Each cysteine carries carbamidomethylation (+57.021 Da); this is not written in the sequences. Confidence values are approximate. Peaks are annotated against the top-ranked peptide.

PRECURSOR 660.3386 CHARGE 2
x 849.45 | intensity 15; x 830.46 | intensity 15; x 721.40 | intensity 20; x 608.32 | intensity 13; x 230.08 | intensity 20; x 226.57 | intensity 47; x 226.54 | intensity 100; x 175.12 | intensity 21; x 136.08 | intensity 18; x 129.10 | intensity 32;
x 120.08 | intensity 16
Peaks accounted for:
175.12 → y1
608.32 → y5
721.40 → y6
849.45 → y7
230.08 → b3
136.08 → Y immonium
Putative IDs:
* GGDLQQLGVNYR	strong
Mods: none
Theoretical neutral mass: 1318.6630 Da
Mass error: -0.2 ppm
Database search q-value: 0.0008
Order taken from the database: G1-D3, L4-Q5, G8-Y11

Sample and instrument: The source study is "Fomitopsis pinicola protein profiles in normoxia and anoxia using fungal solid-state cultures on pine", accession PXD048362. Sample source (organism): Fomitopsis pinicola. The enzyme used for digestion was trypsin. The instrument used was Orbitrap Exploris 480.